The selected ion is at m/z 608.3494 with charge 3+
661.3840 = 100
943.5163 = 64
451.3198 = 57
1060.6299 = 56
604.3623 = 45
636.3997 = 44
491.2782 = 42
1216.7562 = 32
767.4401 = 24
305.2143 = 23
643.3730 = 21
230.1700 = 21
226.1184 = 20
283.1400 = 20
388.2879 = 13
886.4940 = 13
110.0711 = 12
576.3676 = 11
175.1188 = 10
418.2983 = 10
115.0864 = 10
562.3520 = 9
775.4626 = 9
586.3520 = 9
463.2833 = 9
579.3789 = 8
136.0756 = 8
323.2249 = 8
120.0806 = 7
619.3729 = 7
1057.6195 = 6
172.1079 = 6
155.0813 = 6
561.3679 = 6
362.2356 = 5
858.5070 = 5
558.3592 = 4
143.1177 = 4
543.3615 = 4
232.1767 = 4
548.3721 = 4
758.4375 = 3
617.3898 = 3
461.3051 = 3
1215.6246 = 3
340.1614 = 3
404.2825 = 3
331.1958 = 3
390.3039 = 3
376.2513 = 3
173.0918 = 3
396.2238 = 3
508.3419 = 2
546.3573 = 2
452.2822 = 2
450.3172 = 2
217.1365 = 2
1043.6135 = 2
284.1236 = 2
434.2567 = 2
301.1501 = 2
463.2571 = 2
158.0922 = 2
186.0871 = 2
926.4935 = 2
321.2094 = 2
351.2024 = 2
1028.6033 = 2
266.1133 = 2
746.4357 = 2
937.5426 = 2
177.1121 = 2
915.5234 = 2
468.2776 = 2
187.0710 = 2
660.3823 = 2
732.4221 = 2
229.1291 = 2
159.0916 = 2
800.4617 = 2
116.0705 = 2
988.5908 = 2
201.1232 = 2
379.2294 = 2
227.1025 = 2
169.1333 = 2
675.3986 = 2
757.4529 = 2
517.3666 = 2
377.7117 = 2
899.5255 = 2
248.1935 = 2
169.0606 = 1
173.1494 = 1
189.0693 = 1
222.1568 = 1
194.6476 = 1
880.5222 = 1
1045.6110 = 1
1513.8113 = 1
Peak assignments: 451.3198 is y1 +K(+304.21); 579.3789 is y2 +Q; 636.3997 is y3 +G; 767.4401 is y4 +M; 880.5222 is y5 +I; 937.5426 is y6 +G; 362.2356 is b1 +(+304.21)-G; 491.2782 is b2 +E; 604.3623 is b3 +I; 661.3840 is b4 +G; 758.4375 is b5 +P; 886.4940 is b6 +Q; 943.5163 is b7 +G; 561.3679 is y2-18; 562.3520 is y2-17; 619.3729 is y3-17; 586.3520 is b3-18; 643.3730 is b4-18; 926.4935 is b7-17; 463.2833 is a2; 576.3676 is a3; 915.5234 is a7; 155.0813 is internal GP; 158.0922 is internal QG-28; 186.0871 is internal QG; 189.0693 is internal MG; 226.1184 is internal PQ; 283.1400 is internal GPQ; 340.1614 is internal GPQG; 396.2238 is internal IGPQ; 305.2143 is tag ion
Assignment: (+304.21)-GEIGPQGIMGQK(+304.21)
How sure: high
Modified residues: a TMTpro tag on the N-terminus and a TMTpro tag on K12 | Monoisotopic mass: 1822.0268 Da | Error: -0.2 ppm | Bonds covered: 11 of 11 | Protein's organism: Mus musculus

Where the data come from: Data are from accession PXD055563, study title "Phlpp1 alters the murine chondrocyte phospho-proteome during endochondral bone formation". Organism: Mus musculus. Conditions of this sample: material: chondrocytes; extract: total protein (unenriched); fraction: 07. Proteolysis was carried out with trypsin. MS/MS acquired on Orbitrap Fusion Lumos.